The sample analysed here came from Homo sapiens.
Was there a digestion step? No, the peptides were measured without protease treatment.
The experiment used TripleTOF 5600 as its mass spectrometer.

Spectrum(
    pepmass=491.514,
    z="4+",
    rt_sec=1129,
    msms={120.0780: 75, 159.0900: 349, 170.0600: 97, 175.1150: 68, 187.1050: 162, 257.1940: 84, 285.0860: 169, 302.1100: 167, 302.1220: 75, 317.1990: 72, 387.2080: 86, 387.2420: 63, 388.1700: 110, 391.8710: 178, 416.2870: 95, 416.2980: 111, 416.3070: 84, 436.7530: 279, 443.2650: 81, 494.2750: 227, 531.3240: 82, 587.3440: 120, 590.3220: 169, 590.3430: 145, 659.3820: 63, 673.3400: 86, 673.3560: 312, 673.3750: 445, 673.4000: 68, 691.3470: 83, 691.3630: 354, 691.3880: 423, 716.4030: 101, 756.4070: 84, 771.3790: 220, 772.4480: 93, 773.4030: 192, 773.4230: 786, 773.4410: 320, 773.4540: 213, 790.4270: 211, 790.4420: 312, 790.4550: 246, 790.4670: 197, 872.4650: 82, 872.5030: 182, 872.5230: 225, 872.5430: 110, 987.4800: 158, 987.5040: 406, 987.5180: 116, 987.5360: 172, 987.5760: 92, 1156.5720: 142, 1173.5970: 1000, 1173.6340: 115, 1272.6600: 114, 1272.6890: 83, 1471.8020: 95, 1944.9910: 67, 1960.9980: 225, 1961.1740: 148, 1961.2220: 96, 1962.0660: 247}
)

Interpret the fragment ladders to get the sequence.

For precursor m/z 491.514 and charge 4+: neutral mass 1962.027 Da.

With water plus a proton (19.018) as the starting point, the y ladder from the C-terminus reads:
y1 175.1150: +156.0972 = R
y3 416.2980: +241.1830 = possibly K + L/I (order not shown)
y4 531.3240: +115.0260 = D
y5 659.3820: +128.0580 = Q
y6 716.4030: +57.0210 = G
y7 773.4230: +57.0200 = G
y8 872.5030: +99.0800 = V
y9 987.5180: +115.0150 = D
y10 1173.5970: +186.0790 = W
y11 1272.6600: +99.0630 = V
Between the last y ion and the whole peptide (MH+): 690.37 = residues not identified by this step

From a start of one proton (1.007), the b ions read from the N-terminal end:
b 443.2650: +442.2577 = residues not identified by this step
b 590.3220: +147.0570 = F
b 691.3880: +101.0660 = T
b 790.4420: +99.0540 = V

What the steps support is {442.2577}FTVWDVGGQD{241.1830}R; they leave the rest open.

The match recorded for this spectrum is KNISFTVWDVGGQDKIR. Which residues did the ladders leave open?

KNIS accounts for the 442.2577 gap (calc. 442.254).
KI accounts for the 241.1830 gap (calc. 241.179).
Total: 1962.032 Da calculated, 1962.027 Da from the precursor.

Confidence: confident, 99%
Interpreted peaks: [(120.0780, "imm. F"), (159.0900, "imm. W"), (175.1150, "y(1)"), (302.1100, "WD internal"), (387.2080, "y(7)++"), (391.8710, "y(10)+++"), (416.2980, "y(3)"), (436.7530, "y(8)++"), (443.2650, "b(4)"), (494.2750, "y(9)++"), (531.3240, "y(4)"), (590.3220, "b(5)"), (659.3820, "y(5)"), (673.3750, "b(6)-H2O"), (691.3880, "b(6)"), (716.4030, "y(6)"), (756.4070, "y(7)-NH3"), (772.4480, "b(7)-H2O"), (773.4230, "y(7)"), (790.4420, "b(7)"), (872.5030, "y(8)"), (987.5180, "y(9)"), (1156.5720, "y(10)-NH3"), (1173.5970, "y(10)"), (1272.6600, "y(11)")]